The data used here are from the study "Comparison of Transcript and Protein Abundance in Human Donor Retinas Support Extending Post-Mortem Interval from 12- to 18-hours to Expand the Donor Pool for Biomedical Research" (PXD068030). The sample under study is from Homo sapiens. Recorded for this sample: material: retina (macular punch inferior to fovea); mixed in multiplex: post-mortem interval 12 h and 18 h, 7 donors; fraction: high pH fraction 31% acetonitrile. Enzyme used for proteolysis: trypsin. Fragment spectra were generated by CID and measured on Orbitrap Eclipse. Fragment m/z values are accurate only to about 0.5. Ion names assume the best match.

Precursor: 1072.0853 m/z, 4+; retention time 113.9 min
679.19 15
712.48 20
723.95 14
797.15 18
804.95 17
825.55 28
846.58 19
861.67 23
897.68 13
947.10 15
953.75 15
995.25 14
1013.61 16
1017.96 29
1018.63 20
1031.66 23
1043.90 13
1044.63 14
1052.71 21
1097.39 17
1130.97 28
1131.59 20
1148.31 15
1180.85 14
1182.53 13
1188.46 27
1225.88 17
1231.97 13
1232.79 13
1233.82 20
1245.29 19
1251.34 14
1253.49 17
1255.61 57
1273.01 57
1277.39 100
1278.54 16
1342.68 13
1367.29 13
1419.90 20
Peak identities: y3 +FNK[TMTpro] at 712.48; y4 +I at 825.55; b10^2 at 804.95; b11^2 +I at 861.67; b13^2 +AL at 953.75; b16^2 +ELL at 1131.59; b17^2 +N at 1188.46; b18^2 +S at 1231.97; b19-H2O^2 at 1251.34
Candidate: [TMTpro]-K[TMTpro]PPTFGDASVIALELLNSGYEFDEGSIIFNK[TMTpro] with an M+1 precursor
Confidence: 0.50
Close rivals: [TMTpro]-K[TMTpro]PPTFGDASVIALELLN[Deamidated]SGYEFDEGSIIFNK[TMTpro] (confidence 0.20)
A deamidated peptide is hard to tell from a heavier isotope of the unmodified one.